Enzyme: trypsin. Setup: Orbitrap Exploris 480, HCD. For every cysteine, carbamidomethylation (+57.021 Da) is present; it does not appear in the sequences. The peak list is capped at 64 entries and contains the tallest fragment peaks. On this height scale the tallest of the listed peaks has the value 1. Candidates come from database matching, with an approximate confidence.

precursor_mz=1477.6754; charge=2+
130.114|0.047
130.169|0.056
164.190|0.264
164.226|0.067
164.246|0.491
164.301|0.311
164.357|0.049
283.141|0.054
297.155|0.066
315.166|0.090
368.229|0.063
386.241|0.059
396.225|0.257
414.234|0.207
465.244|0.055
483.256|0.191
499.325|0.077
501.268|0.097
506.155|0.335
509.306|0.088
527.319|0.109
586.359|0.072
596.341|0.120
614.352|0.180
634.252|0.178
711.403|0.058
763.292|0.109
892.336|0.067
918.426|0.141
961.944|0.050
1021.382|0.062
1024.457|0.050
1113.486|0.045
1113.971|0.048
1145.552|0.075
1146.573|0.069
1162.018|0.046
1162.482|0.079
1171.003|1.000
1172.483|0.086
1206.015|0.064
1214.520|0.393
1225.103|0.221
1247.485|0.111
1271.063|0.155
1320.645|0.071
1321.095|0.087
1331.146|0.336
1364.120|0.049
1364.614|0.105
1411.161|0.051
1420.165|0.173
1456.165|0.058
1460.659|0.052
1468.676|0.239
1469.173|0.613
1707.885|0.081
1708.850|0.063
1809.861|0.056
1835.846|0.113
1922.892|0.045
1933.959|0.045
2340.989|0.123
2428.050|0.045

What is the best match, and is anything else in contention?
1) GGLSVISPPTEEQQQRPEEEEKPDCD [confident, 99%]

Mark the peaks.
297.155 b4-H2O+
315.166 b4+
386.241 a5+
396.225 b5-H2O+
414.234 b5+
499.325 a6+
506.155 y4+
509.306 b6-H2O+
527.319 b6+
586.359 a7+
596.341 b7-H2O+
614.352 b7+
634.252 y5+
711.403 b8+
763.292 y6+
892.336 y7+
1021.382 y8+
1113.486 y18-H2O++
1113.971 y18-NH3++
1162.482 y19-NH3++
1171.003 y19++
1206.015 y20-NH3++
1214.520 y20++
1225.103 b22++
1247.485 y10+
1271.063 y21++
1331.146 b24++
1364.120 y23++
1364.614 y23++ isotope
1411.161 b25++
1468.676 p-H2O++
1469.173 p-NH3++
1707.885 b16+
1933.959 b18+
2340.989 y19+
2428.050 y20+

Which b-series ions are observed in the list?
b4, b5, b6, b7, b8, b16, b18, b22, b24 and b25.